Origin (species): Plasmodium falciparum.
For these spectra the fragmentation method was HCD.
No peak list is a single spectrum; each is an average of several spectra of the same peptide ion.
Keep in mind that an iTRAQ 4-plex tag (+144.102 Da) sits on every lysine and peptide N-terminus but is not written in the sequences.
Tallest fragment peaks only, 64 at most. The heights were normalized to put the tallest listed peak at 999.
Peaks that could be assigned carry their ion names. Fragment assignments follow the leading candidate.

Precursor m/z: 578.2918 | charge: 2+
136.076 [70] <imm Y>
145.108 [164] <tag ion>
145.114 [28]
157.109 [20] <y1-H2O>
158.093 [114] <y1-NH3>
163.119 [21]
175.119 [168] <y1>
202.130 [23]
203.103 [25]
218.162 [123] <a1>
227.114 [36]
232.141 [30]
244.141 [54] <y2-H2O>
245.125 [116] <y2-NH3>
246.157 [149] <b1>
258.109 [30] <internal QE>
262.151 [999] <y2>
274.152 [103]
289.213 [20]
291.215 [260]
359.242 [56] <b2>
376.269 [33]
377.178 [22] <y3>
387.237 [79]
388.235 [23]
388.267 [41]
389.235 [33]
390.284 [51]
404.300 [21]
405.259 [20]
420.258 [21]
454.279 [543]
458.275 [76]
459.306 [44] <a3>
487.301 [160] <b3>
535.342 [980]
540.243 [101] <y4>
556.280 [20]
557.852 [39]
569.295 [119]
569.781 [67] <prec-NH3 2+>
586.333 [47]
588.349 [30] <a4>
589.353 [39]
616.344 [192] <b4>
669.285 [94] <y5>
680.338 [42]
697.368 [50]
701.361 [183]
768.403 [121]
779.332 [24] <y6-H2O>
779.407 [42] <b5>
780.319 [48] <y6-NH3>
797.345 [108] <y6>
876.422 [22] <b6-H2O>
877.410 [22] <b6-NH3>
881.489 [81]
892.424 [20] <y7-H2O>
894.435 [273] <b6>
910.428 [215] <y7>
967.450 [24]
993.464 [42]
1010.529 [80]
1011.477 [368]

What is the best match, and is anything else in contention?
TLQEYDSR
P(correct): 0.99

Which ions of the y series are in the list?
y1, y2, y3, y4, y5, y6 and y7.